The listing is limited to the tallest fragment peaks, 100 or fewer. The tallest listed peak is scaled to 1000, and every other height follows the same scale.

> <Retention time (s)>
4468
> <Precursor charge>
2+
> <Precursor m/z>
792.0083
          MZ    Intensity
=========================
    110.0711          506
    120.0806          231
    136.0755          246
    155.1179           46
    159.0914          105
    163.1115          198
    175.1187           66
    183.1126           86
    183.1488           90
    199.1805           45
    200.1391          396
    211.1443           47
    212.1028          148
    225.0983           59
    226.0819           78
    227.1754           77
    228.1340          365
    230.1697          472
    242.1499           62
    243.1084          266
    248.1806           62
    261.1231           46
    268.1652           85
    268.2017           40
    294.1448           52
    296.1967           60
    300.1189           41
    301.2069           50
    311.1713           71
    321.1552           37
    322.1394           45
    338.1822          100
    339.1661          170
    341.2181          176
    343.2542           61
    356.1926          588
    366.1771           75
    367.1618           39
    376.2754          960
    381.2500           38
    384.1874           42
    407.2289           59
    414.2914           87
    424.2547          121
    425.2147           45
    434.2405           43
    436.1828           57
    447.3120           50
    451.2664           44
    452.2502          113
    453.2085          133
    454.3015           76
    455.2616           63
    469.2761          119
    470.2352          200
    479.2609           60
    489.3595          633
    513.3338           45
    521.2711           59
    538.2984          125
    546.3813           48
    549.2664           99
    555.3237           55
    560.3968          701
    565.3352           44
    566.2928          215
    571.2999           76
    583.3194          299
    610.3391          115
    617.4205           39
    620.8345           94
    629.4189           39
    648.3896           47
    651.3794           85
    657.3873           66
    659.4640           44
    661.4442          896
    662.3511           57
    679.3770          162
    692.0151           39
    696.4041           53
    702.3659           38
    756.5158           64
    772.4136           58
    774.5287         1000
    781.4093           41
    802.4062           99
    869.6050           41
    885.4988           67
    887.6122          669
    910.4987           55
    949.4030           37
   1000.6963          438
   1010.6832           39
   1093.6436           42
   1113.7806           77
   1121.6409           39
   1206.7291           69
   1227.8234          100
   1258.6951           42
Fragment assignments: y1 376.2754; y2 489.3595; y3 560.3968; y4 661.4442; y5 774.5287; y6 887.6122; y7 1000.6963; y8 1113.7806; y9 1227.8234; b2 228.1340; b3 356.1926; b4 470.2352; b5 583.3194; b6 696.4041; y5-H2O 756.5158; y6-H2O 869.6050; b3-H2O 338.1822; b3-NH3 339.1661; b4-NH3 453.2085; b5-NH3 566.2928; b6-NH3 679.3770; a2 200.1391; a5 555.3237; internal LL-CO 199.1805; internal LL 227.1754; internal LQ 242.1499; internal QN 243.1084; internal NLL 341.2181; internal NLLI 454.3015; internal LQNL 469.2761; cleaved tag 230.1697
Candidate peptides:
1. NLQNLLILTAIK(+229.16) (prob. 99%)
Modifications: a TMT 6/10/11-plex tag on K12; Molecular formula: C70[13C]4H132N17[15N]O19; Calculated monoisotopic mass: 1582.0021 Da; Precursor mass error: -0.0 ppm; Intensity explained: 65%; Bond coverage: 10 of 11; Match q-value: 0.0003; Observed mass: 1582.002 Da

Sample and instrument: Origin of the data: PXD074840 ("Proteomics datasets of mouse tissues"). Sample species: Mus musculus. Recorded for this sample: strain: C57BL/6N; sex: male and female mixed in TMT set. Proteins were digested with trypsin. Tandem mass spectra were obtained on Orbitrap Exploris 240 by means of HCD fragmentation.